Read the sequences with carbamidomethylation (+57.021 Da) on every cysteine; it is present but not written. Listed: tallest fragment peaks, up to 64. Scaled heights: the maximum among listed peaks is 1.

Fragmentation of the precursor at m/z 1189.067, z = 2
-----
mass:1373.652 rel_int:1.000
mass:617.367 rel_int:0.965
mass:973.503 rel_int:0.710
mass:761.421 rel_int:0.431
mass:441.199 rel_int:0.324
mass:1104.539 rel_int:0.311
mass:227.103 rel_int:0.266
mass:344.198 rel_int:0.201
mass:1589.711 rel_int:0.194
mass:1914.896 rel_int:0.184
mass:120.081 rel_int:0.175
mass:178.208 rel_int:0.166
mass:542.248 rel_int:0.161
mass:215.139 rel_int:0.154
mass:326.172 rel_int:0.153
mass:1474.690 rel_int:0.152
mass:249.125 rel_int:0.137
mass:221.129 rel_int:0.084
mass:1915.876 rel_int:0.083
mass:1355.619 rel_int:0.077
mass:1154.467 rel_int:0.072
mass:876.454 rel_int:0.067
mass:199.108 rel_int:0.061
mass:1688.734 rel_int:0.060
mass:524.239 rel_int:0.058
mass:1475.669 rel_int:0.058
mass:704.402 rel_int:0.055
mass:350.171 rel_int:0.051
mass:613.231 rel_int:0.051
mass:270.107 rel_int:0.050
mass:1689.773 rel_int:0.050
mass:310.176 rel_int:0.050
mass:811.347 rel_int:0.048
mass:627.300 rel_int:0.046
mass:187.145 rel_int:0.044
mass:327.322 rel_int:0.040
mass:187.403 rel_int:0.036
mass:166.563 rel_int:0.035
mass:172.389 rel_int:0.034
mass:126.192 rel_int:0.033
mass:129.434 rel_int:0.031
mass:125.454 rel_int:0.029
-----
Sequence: LTFTPEVDTPGDMPN[+0.9840]GSPPIYK
Posterior probability: 0.99
Lower-ranked matches: none
Modified residues: deamidation on N15
Formula: C107H161N23O36S
Share of listed intensity explained: 87%
Backbone bonds with an ion: 12 of 21
Protein's organism: Trichoplusia ni
Annotation: 120.081 immonium F; 187.145 a2; 199.108 internal TP; 215.139 b2; 221.129 internal TF-CO; 227.103 internal PE; 249.125 internal TF; 270.107 internal PGD; 310.176 y2; 326.172 internal PEV; 344.198 b3-H2O; 350.171 internal TFT; 441.199 internal PEVD; 542.248 internal PEVDT; 613.231 internal PGDMPN[+0.9840]; 617.367 y5; 704.402 y6; 761.421 y7; 876.454 y8; 973.503 y9; 1104.539 y10; 1355.619 y13-H2O; 1373.652 y13; 1474.690 y14; 1589.711 y15; 1914.896 y18

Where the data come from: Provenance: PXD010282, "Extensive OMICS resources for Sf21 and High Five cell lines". Organisms in this study: Spodoptera frugiperda and Trichoplusia ni. Sample details: strain: High Five; material: cells; extract: tryptic peptides, high pH reversed-phase prefractionated; method: MaxQuant Andromeda peak list, HCD FTMS. The sample was digested using trypsin. Where isotope peaks gave a fragment's charge, it was converted to its singly charged m/z.